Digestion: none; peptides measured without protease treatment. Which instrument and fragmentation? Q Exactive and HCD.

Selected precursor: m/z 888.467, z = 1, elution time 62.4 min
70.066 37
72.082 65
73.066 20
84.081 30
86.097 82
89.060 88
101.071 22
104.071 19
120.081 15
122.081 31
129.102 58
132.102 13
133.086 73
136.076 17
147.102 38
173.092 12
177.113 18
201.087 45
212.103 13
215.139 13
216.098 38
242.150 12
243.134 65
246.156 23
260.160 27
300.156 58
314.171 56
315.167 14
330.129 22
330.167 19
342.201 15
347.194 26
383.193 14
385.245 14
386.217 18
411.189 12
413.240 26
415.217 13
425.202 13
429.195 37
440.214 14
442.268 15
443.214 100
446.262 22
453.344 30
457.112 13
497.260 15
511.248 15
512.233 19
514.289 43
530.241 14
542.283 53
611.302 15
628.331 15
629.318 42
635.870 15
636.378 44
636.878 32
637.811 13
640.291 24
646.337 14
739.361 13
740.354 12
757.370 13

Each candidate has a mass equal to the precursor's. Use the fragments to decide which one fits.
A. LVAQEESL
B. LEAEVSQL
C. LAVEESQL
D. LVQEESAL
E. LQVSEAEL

It is B, LEAEVSQL. Matching the b and y ions to the spectrum gives 2 for A, 11 for B, 7 for C, 2 for D and 4 for E.

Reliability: 98%
Fragment ions: 72.082 = V immonium; 86.097 = L/I immonium; 101.071 = Q immonium; 132.102 = y1+; 215.139 = a2+; 242.150 = y2-H2O+; 243.134 = b2+; 260.160 = y2+; 300.156 = int. AEV; 314.171 = b3+; 315.167 = int. VSQ; 330.129 = int. EAE; 347.194 = y3+; 415.217 = a4+; 425.202 = b4-H2O+; 429.195 = int. EAEV; 443.214 = b4+; 446.262 = y4+; 514.289 = a5+; 542.283 = b5+; 611.302 = b6-H2O+; 628.331 = y6-H2O+; 629.318 = b6+; 646.337 = y6+; 739.361 = b7-H2O+; 757.370 = b7+